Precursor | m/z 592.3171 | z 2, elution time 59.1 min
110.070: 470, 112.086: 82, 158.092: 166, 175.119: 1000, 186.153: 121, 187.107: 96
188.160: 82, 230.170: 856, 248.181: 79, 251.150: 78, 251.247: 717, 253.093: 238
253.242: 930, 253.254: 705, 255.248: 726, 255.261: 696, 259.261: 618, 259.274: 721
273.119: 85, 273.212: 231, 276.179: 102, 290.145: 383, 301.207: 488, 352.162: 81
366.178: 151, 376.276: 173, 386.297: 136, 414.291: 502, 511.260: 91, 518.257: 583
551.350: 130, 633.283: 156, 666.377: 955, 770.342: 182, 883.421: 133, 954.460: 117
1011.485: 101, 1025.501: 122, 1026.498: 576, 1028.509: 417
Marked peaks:
  175.119 y1 +R
  290.145 y2 +N[+0.9840]
  518.257 y4 +VE
  633.283 y5 +D
  770.342 y6 +H
  883.421 y7 +L
  301.207 b1 +[+229.1629]-A
  414.291 b2 +L
  551.350 b3 +H
  666.377 b4 +D
  158.092 y1-NH3
  273.119 y2-NH3
  273.212 a1
  386.297 a2
  352.162 int(HDV)
  366.178 int(LHD)
  110.070 H immonium
  112.086 R-NH3 immonium
  230.170 cleaved tag
Peptide matches:
#1 [+229.1629]-ALHDVEN[+0.9840]R, 0.99
Monoisotopic mass: 1182.6196 Da
Mass error: +0.0 ppm
Cleavages seen: 6 of 7
Taxon: Mytilus galloprovincialis
Residues the ladder does not order: V5-E6

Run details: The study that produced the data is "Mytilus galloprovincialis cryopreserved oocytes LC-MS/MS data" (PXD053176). Origin (species): Mytilus galloprovincialis. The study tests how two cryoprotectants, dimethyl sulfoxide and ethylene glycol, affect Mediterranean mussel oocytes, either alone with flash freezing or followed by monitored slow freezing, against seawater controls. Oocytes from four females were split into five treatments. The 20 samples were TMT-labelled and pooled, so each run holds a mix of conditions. The sample: material: oocytes; multiplexed conditions: seawater control, DMSO 1.5 M, ethylene glycol 1.5 M, each cryoprotectant with flash freezing or monitored slow freezing; fraction: 1. Peptides were produced with trypsin as the protease. Spectra from LTQ Orbitrap Elite.